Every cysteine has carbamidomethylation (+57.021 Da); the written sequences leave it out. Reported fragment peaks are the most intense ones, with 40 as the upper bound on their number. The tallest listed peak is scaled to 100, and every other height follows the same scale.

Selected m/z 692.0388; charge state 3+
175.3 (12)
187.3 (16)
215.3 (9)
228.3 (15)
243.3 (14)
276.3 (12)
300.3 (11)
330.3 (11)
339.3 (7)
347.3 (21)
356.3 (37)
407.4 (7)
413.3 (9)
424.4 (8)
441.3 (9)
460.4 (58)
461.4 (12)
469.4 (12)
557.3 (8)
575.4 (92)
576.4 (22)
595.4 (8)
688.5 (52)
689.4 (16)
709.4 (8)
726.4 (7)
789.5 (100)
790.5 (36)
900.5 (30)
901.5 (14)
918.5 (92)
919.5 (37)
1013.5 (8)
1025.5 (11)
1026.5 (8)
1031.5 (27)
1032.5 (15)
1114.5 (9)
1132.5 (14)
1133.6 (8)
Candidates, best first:
- LNQIGSLSETLETIDLATR 99%
Mods: none
Calculated mass: 2073.0954 Da
Explained intensity: 85%
Backbone bonds with an ion: 14 of 18
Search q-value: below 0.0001
Marked peaks: 175.3: y1 | 276.3: y2 | 347.3: y3 | 460.4: y4 | 575.4: y5 | 688.5: y6 | 789.5: y7 | 918.5: y8 | 1031.5: y9 | 228.3: b2 | 356.3: b3 | 469.4: b4 | 726.4: b7 | 407.4: b8++ | 900.5: b17++ | 330.3: y3-NH3 | 557.3: y5-H2O | 339.3: b3-NH3 | 595.4: b6-H2O | 709.4: b7-NH3 | 441.3: a4 | 461.4: y4 M+1 | 576.4: y5 M+1 | 689.4: y6 M+1 | 790.5: y7 M+1 | 919.5: y8 M+1 | 1032.5: y9 M+1

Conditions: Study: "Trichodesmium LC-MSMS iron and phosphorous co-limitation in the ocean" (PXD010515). Species sampled: Trichodesmium erythraeum IMS101. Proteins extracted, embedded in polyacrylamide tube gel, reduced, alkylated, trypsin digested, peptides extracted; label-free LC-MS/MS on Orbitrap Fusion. Experimental condition: strain: IMS101. Digestion was done with trypsin. Instrument used: Orbitrap Fusion. Low-resolution MS/MS; allow 0.5 m/z on fragment masses.